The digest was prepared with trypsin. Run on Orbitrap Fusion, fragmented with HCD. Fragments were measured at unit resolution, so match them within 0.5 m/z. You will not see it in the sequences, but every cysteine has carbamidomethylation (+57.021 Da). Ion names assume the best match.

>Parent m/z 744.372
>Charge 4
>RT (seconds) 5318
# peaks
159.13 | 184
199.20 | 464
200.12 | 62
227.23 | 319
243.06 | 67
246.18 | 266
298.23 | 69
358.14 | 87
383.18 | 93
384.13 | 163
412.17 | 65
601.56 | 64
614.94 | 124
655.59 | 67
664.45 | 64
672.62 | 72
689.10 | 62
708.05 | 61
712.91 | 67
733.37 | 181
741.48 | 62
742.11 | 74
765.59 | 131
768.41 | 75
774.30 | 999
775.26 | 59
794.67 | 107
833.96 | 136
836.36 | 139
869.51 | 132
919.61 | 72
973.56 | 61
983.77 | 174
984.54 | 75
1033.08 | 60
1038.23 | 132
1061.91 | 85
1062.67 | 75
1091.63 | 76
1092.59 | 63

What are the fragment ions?
246.18,y2 +AR
733.37,y7
1091.63,y11
614.94,y12++ +H
664.45,y13++ +V
765.59,y15++ +AM
833.96,y16++ +H
869.51,y17++ +A
983.77,y19++ +EV
1033.08,y20++ +V
689.10,y20+++
1061.91,y21++ +G
774.30,y23+++ +PT
227.23,b2 +IL
298.23,b3 +A
412.17,b4 +N
199.20,a2
836.36,y24+++ or b8-NH3
159.13,immonium W
1092.59,y11 M+1

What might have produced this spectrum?
ILANGWPTGVEVAHAMVHGGPFPSTSDAR
How sure: confident, 99%
Other contenders: -